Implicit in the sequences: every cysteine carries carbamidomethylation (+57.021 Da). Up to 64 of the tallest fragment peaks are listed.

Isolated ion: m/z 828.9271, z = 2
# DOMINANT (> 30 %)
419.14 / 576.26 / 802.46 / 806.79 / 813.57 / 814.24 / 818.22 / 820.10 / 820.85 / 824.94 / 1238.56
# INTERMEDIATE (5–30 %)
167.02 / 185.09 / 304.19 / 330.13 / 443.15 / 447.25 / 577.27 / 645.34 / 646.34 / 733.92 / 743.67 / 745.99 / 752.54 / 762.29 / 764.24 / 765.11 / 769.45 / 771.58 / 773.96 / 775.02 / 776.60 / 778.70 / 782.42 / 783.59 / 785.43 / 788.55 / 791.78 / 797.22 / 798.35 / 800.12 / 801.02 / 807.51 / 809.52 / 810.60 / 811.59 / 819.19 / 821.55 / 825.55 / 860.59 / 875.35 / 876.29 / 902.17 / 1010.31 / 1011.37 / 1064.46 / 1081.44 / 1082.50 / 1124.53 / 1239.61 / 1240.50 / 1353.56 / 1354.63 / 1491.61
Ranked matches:
#1 R(+10)HDNIK(+8)PSDEVYR(+10) (0.99)
Molecular formula: C51[13C]18H109N13[15N]10O23
Theoretical neutral mass: 1655.8374 Da
Precursor error: +1.4 ppm
Protein match: Pre-mRNA-processing factor 39 (PRPF39, Q86UA1)
Protein's organism: Homo sapiens
Measured neutral mass: 1655.840 Da
Annotation: 820.10: precursor-H2O(2+) | 820.85: precursor-NH3(2+) | 576.26: y4 | 1238.56: y10 | 419.14: b3 | 875.35: y7 | 185.09: y1 | 1081.44: b9 | 1239.61: y10 isotope | 745.99: y12(2+) | 167.02: y1-H2O | 1082.50: b9 isotope | 782.42: b6 | 1011.37: y8 | 577.27: y4 isotope | 447.25: y3 | 646.34: b5 | 876.29: y7 isotope | 783.59: b6 isotope | 1353.56: y11 | 1064.46: b9-NH3 | 330.13: y2-H2O | 304.19: b2 | 1124.53: y9

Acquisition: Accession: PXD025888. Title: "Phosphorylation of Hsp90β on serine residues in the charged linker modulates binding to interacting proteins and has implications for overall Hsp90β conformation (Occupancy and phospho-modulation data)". Sample origin: Homo sapiens. Mass spectrometer used: Orbitrap Fusion. MS2 resolution: low (0.5 m/z tolerance).